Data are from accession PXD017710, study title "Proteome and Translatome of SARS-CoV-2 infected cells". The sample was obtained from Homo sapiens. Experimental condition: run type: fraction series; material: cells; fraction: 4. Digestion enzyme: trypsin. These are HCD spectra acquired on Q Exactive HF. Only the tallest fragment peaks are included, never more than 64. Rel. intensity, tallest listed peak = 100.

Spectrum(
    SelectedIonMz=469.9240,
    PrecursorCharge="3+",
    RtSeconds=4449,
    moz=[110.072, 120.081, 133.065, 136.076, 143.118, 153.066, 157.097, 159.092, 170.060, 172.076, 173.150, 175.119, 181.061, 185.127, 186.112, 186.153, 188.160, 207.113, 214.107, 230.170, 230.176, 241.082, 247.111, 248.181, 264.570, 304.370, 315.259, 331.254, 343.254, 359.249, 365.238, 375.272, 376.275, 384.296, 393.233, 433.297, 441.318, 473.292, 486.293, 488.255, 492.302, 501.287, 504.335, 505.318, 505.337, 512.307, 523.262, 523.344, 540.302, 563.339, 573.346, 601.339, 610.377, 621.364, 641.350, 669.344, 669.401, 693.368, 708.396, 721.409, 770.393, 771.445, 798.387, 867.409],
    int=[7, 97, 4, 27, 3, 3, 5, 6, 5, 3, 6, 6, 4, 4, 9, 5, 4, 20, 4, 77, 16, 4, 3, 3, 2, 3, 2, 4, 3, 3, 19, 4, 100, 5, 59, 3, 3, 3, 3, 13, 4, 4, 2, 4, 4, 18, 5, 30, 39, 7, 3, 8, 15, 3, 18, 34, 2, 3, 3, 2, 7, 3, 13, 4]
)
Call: (+229.16)-YFEESFK(+229.16) (firm)
Modifications: a TMT 6/10/11-plex tag on the N-terminus and a TMT 6/10/11-plex tag on K7
Error: +1.0 ppm
Share of listed intensity explained: 72%
Bond coverage: 6 of 6
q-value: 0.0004
From protein: Pre-mRNA-splicing factor SYF1 (XAB2, Q9HCS7)
Peaks accounted for:
m/z 120.081: imm(F)
m/z 136.076: imm(Y)
m/z 230.170: cleaved tag
m/z 359.249: y1-NH3
m/z 365.238: a1
m/z 376.275: y1
m/z 393.233: b1
m/z 505.337: y2-H2O
m/z 512.307: a2
m/z 523.344: y2
m/z 540.302: b2
m/z 610.377: y3
m/z 641.350: a3
m/z 669.344: b3
m/z 721.409: y4-H2O
m/z 770.393: a4
m/z 798.387: b4
m/z 867.409: b5-H2O